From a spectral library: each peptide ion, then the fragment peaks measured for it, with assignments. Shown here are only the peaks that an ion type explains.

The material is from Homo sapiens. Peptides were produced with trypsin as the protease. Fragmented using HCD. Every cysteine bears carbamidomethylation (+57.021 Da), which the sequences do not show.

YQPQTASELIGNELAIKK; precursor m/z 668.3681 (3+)
198.124 (116) [internal QP-CO] 226.119 (447) [internal QP] 275.103 (316) [b2-NH3] 275.209 (216) [y2] 292.130 (543) [b2] 327.167 (232) [internal PQT]
398.203 (121) [internal PQTA] 459.330 (120) [y4] 485.237 (98) [internal PQTAS] 571.325 (138) [y16^3+] 572.420 (93) [y5] 614.279 (124) [internal PQTASE]
743.929 (136) [y14^2+] 847.477 (111) [y16-H2O^2+] 847.978 (197) [y16-NH3^2+] 856.489 (999) [y16^2+] 872.522 (683) [y8] 985.613 (284) [y9]
1098.692 (182) [y10] 1314.773 (178) [y12] 1486.854 (339) [y14]
Match confidence: 99%

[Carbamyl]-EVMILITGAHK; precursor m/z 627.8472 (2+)
102.055 (199) [Imm-E] 104.053 (54) [Imm-M] 110.071 (226) [Imm-H] 129.102 (128) [y1-H2O] 145.061 (186) [a1] 147.113 (72) [y1]
173.056 (954) [b1] 199.180 (64) [internal IL-CO] 203.122 (40) [internal VM-CO] 227.175 (71) [internal IL] 231.117 (59) [internal VM] 244.129 (104) [a2]
266.124 (39) [internal GAH] 266.161 (150) [y2-H2O] 272.124 (999) [b2] 284.172 (350) [y2] 355.210 (63) [y3] 367.174 (47) [internal TGAH]
403.165 (301) [b3] 412.231 (135) [y4] 513.278 (250) [y5] 739.447 (359) [y7] 852.531 (156) [y8] 983.571 (92) [y9]
Match confidence: 99%